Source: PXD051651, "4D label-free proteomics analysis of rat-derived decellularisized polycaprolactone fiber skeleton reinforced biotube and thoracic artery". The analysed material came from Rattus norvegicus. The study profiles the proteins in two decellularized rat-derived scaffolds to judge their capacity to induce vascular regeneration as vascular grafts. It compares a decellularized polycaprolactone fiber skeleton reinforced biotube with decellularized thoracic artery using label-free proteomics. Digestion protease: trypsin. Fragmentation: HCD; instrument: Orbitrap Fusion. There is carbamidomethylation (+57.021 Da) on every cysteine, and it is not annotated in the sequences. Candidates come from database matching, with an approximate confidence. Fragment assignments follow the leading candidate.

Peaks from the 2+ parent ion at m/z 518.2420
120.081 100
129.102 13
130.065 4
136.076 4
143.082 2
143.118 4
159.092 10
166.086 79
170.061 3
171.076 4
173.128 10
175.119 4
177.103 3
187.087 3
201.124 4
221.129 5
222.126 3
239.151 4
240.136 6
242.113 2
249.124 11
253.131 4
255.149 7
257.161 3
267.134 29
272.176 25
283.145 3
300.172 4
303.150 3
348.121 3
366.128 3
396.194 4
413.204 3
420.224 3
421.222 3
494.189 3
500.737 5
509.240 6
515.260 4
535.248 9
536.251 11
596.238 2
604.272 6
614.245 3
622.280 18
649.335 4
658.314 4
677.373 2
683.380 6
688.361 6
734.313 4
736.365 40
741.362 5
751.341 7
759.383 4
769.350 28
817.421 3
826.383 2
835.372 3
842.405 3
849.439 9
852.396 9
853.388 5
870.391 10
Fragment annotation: imm. F at 120.081 | y1 at 166.086 | y2 at 267.134 | b6 at 769.350 | b5 at 622.280 | y2-H2O at 249.124 | b7 at 870.391 | b4 at 535.248 | b7-H2O at 852.396 | b6-H2O at 751.341 | b5-H2O at 604.272 | b2-NH3 at 240.136 | prec-H2O++ at 509.240 | imm. Y at 136.076 | y3-H2O at 396.194 | b2-H2O at 239.151 | a7 at 842.405 | b2 at 257.161 | int(YDS) at 366.128 | b3 at 420.224 | int(QYDS) at 494.189 | int(YDS-H2O) at 348.121
Likeliest peptide: KQYDSFTF
Match probability: 0.99
Modifications: none
Mass error: -1.4 ppm
Share of listed intensity explained: 58%
Cleavages seen: 6 of 7
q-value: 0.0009
Specificity: one end was not made by the enzyme
Order taken from the database: K1-Q2